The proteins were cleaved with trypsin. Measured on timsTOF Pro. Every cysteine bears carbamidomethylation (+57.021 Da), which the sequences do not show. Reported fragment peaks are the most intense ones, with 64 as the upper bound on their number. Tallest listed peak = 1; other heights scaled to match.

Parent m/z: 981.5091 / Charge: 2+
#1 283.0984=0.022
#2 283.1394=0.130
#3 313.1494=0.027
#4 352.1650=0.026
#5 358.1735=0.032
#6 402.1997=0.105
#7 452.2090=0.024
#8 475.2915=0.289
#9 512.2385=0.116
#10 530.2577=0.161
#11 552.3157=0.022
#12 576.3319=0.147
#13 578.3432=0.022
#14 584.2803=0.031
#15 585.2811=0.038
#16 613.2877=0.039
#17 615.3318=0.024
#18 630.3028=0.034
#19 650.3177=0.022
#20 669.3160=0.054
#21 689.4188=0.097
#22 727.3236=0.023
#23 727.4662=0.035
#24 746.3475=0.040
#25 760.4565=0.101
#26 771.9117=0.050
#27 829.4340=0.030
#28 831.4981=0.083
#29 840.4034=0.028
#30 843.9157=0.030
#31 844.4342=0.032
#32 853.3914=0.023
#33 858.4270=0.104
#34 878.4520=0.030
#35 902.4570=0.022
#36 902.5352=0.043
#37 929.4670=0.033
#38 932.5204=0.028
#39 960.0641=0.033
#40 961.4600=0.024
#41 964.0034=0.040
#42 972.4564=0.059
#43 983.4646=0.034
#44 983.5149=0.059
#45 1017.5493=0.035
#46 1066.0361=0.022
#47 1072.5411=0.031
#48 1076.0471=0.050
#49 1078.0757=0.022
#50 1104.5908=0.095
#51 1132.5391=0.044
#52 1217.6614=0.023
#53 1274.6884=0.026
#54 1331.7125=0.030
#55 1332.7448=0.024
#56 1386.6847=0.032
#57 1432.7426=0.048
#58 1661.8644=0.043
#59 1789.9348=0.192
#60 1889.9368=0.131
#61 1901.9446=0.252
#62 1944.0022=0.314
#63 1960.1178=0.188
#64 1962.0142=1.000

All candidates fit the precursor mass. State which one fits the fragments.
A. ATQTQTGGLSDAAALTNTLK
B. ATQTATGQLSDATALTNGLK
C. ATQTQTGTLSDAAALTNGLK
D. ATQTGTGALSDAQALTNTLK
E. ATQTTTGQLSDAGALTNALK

A
Tally of matched b and y ions: 18 for A, 4 for B, 8 for C, 9 for D and 4 for E.

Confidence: confident, 99%
Fragment assignments: p 1962.0142, y4 475.2915, y18 1789.9348, b5 530.2577, y5 576.3319, b3-H2O 283.1394, b5-H2O 512.2385, b4 402.1997, b9 858.4270, y7 760.4565, y6 689.4188, y11 1104.5908, y8 831.4981, y16-H2O^2 771.9117, y15 1432.7426, y9 902.5352, y17 1661.8644, b6-H2O 613.2877, y10 1017.5493, internal QTQ 358.1735, b15 1386.6847, y14 1331.7125, y13 1274.6884, y12 1217.6614, b8-H2O 727.3236